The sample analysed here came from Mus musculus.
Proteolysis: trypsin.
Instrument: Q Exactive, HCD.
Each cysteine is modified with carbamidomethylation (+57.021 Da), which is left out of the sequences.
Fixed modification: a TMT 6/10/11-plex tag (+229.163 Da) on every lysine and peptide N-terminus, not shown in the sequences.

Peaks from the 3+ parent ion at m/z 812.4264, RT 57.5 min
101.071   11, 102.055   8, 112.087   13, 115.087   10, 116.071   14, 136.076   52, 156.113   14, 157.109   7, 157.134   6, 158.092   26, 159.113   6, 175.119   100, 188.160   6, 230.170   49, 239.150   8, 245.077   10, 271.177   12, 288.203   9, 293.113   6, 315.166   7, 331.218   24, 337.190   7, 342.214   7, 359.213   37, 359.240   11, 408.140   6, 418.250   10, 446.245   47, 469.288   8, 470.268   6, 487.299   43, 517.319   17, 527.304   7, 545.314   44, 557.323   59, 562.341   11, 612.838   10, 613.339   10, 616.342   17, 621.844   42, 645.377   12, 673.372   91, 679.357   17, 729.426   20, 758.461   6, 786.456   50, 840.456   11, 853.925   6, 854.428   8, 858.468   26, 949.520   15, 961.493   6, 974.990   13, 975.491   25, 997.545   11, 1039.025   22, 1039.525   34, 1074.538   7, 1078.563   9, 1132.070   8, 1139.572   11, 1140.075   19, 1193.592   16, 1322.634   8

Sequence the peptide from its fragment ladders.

The uncharged mass of the precursor at m/z 812.4264 (3+) is 2434.257 Da.

The y series goes from the C-terminus, and its starting value is water plus a proton (19.018):
y1 175.119: +156.101 = R
y2 288.203: +113.084 = L/I
y3 359.240: +71.037 = A
y4 487.299: +128.059 = Q
y5 616.342: +129.043 = E
y6 729.426: +113.084 = L/I
y7 858.468: +129.042 = E
From: last y ion; to: whole peptide (MH+); difference: 1576.80 = a gap, left open

b ladder (N-terminus first), start = proton (1.007):
b1 359.213: +358.206 = E with the terminal +229.16
b2 446.245: +87.032 = S
b3 545.314: +99.069 = V
b4 673.372: +128.058 = Q
b5 786.456: +113.084 = L/I
b6 949.520: +163.064 = Y
b7 1078.563: +129.043 = E
b8 1193.592: +115.029 = D
b9 1322.634: +129.042 = E

Given the precursor mass, the b ion at 1322.634 and the y ion at 858.468 break bonds that are 255.17 apart: maybe R + V; order not shown

Together the steps give ESVQLYEDE<gap 255.17>ELEQALR, with each open stretch written as its mass. Each L may be isoleucine.

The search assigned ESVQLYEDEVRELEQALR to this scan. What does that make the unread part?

Gap 255.17 -> VR (255.170)
Calculated mass 2434.254 Da; observed 2434.257 Da.

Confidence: high, 99%
Peaks accounted for:
m/z 101.071: imm Q
m/z 102.055: imm E
m/z 112.087: imm R-NH3
m/z 136.076: imm Y
m/z 157.109: y_1-H2O
m/z 158.092: y_1-NH3
m/z 175.119: y_1
m/z 230.170: cleaved tag
m/z 245.077: internal ED
m/z 271.177: y_2-NH3
m/z 288.203: y_2
m/z 293.113: internal YE
m/z 315.166: internal SVQ
m/z 331.218: a_1
m/z 342.214: y_3-NH3
m/z 359.213: b_1
m/z 359.240: y_3
m/z 408.140: internal YED
m/z 418.250: a_2
m/z 446.245: b_2
m/z 469.288: y_4-H2O
m/z 470.268: y_4-NH3
m/z 487.299: y_4
m/z 517.319: a_3
m/z 527.304: b_3-H2O
m/z 545.314: b_3
m/z 557.323: y_9++
m/z 612.838: y_10-H2O++
m/z 613.339: y_10-H2O++ M+1
m/z 616.342: y_5
m/z 621.844: y_10++
m/z 645.377: a_4
m/z 673.372: b_4
m/z 679.357: y_11++
m/z 729.426: y_6
m/z 758.461: a_5
m/z 786.456: b_5
m/z 840.456: y_7-H2O
m/z 853.925: b_12++
m/z 854.428: b_12++ M+1
m/z 858.468: y_7
m/z 949.520: b_6
m/z 974.990: b_14++
m/z 975.491: b_14++ M+1
m/z 997.545: y_8-NH3
m/z 1039.025: b_15++
m/z 1039.525: b_15++ M+1
m/z 1074.538: b_16++
m/z 1078.563: b_7
m/z 1193.592: b_8
m/z 1322.634: b_9